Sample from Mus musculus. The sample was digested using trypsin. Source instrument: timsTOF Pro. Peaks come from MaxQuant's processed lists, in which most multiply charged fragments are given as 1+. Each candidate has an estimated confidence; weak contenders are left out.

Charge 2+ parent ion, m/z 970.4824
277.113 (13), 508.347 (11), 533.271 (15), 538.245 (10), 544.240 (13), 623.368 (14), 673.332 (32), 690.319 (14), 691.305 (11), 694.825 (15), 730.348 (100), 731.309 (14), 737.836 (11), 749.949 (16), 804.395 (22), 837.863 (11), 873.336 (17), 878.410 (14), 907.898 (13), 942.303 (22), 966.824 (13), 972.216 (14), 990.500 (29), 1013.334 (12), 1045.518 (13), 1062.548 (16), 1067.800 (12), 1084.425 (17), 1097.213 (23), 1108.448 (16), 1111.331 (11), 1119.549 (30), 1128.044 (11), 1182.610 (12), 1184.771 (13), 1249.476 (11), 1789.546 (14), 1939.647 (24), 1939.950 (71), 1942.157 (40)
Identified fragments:
- 277.113: b2
- 544.240: b5-17
- 673.332: y6
- 690.319: b6-18
- 691.305: b6-17
- 730.348: y7
- 804.395: b7-17
- 990.500: y9
- 1045.518: b9-18
- 1119.549: y10
- 1939.950: p
Top candidate: EFIGNFLELFGPDGAWK [90%]
Formula: C94H130N20O25 | Precursor mass error: -0.7 ppm | Protein match: Choline-phosphate cytidylyltransferase B (Pcyt1b, Q811Q9) | Protein's organism: Mus musculus | Observed mass: 1938.950 Da | Stretches of unproven order: E1-F2, I3-L7, L9-F10, P12-K17